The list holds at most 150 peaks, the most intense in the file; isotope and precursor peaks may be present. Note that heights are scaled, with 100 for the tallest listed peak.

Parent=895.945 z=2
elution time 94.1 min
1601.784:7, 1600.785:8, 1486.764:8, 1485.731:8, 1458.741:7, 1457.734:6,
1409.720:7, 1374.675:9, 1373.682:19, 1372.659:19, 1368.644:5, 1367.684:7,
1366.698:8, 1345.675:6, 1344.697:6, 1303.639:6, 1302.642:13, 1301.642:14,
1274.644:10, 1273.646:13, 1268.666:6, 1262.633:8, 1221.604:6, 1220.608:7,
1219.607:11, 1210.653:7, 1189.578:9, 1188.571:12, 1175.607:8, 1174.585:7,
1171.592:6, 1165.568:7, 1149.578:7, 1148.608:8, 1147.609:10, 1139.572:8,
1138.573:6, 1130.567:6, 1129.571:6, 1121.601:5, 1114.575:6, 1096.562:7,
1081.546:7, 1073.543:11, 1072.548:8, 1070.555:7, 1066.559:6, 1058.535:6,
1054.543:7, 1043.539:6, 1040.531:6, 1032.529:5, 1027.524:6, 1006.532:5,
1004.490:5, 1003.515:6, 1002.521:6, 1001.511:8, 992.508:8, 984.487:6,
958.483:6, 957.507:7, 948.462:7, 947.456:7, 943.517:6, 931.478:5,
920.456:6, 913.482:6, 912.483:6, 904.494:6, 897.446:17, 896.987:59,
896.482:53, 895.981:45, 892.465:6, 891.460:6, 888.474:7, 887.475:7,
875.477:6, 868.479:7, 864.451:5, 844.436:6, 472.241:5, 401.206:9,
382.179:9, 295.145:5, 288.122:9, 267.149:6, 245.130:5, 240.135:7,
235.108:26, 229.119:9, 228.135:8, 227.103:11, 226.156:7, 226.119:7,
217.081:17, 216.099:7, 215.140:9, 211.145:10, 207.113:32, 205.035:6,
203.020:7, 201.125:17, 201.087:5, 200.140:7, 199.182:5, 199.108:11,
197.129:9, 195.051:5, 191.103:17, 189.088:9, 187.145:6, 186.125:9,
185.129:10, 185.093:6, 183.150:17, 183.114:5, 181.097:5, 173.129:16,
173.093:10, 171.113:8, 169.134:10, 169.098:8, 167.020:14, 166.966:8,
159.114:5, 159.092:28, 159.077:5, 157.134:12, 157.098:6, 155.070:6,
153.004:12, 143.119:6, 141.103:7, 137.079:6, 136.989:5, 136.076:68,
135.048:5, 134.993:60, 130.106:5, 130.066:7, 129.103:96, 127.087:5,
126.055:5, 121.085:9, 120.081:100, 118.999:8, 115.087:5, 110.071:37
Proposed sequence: SFFFDFRGPSIALDTA
Assignment confidence: 0.99
Modifications: none; Elemental formula: C85H119N19O24; Monoisotopic mass: 1789.8675 Da; Matched intensity: 21%; Backbone bonds with an ion: 9 of 15; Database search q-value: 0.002; Protein: Fatty acid synthase (FASN, P49327); Protein positions: 145-160; Protein's organism: Homo sapiens
Labelled peaks: 191.103 is y2 +TA, 844.436 is y9, 1147.609 is y11 +FR, 1262.633 is y12 +D, 1409.720 is y13 +F, 235.108 is b2 +SF, 382.179 is b3 +F, 947.456 is b7, 1301.642 is b11, 1372.659 is b12 +A, 1485.731 is b13 +L, 1600.785 is b14 +D, 173.093 is y2-18, 288.122 is y3-18, 401.206 is y4-18, 472.241 is y5-18, 1130.567 is y11-17, 207.113 is a2, 120.081 is F immonium, 121.085 is F immonium 13C, 948.462 is b7 13C, 1148.608 is y11 13C, 1302.642 is b11 13C, 1303.639 is b11 13C2, 1601.784 is b14 13C

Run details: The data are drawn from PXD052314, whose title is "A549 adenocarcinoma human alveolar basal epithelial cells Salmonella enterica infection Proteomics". Species listed for the study: Escherichia coli and Homo sapiens. Experimental condition: strain: A549; material: cells. Digestion protocol: none (no protease). Instrument used: Orbitrap Exploris 480. Fragmentation used: HCD.